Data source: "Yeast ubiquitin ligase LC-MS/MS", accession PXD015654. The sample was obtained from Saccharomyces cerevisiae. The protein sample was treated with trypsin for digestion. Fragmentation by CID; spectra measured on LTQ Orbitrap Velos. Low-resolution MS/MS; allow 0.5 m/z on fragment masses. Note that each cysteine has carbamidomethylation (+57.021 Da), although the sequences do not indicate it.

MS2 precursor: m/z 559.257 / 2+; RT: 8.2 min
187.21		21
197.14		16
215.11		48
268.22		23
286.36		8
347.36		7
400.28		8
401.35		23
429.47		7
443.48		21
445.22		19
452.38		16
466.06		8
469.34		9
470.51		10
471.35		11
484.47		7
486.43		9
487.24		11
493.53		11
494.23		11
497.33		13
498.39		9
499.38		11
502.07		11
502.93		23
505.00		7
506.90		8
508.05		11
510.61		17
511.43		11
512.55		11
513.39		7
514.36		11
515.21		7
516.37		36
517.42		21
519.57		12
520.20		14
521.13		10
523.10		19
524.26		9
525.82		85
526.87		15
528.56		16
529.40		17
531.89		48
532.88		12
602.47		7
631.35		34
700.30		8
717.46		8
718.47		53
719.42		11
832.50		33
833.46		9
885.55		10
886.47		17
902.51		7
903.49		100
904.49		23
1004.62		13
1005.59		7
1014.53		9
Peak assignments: 401.35 is y3; 516.37 is y4; 631.35 is y5; 718.47 is y6; 832.50 is y7; 903.49 is y8; 452.38 is y8++; 1004.62 is y9; 502.93 is y9++; 215.11 is b2; 286.36 is b3; 400.28 is b4; 487.24 is b5; 602.47 is b6; 717.46 is b7; 886.47 is y8-NH3; 268.22 is b3-H2O; 469.34 is b5-H2O; 187.21 is a2; 719.42 is y6 isotope; 833.46 is y7 isotope; 904.49 is y8 isotope; 1005.59 is y9 isotope
Candidate sequences:
- ITANSDDSER[+10.0083], 90%
Mods: a heavy SILAC label on R10; Molecular formula: C36[13C]6H70N10[15N]4O21; Monoisotopic mass: 1116.4923 Da; Matched intensity: 48%; Taxon: Saccharomyces cerevisiae; Order not shown by the fragments: S8-R10